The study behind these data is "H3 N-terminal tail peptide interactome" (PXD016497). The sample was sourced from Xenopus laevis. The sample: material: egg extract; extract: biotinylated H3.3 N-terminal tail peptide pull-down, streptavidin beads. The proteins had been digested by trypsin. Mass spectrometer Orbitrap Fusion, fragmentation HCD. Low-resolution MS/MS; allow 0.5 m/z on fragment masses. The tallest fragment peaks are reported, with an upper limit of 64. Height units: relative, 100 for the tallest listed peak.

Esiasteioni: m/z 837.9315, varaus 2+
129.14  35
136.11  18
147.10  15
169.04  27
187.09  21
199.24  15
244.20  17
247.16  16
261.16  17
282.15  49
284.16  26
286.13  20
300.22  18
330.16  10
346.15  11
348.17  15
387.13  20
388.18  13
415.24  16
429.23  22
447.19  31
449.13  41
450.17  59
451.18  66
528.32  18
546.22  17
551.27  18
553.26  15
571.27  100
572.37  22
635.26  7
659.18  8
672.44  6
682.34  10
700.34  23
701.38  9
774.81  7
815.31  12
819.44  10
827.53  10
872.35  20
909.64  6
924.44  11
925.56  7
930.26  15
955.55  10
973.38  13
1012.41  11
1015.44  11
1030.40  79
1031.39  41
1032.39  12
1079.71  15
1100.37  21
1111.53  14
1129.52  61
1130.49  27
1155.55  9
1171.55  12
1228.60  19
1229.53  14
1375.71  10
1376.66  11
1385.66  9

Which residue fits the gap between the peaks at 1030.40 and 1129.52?
A difference of 99.12 is observed; it matches valine (V), residue mass 99.07.

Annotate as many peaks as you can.
ion	m/z
y1+	147.10
y5+	571.27
y6+	700.34
y7+	815.31
y8+	872.35
y9+	973.38
y10+	1030.40
y11+	1129.52
y12+	1228.60
y13+	1375.71
b2+	187.09
b3+	300.22
b4+	447.19
b5+	546.22
y1-H2O+	129.14
y5-H2O+	553.26
y6-H2O+	682.34
y10-H2O+	1012.41
y11-H2O+	1111.53
b2-H2O+	169.04
b3-H2O+	282.15
b4-H2O+	429.23
b5-H2O+	528.32
y5+ iso1	572.37
y6+ iso1	701.38
y10+ iso1	1031.39
y11+ iso1	1130.49
y12+ iso1	1229.53
y13+ iso1	1376.66

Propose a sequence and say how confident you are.
VSIFVVGTGDEPPTEK
Probability: 0.99
Not ruled out: none

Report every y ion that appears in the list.
y1, y5, y6, y7, y8, y9, y10, y11, y12 and y13.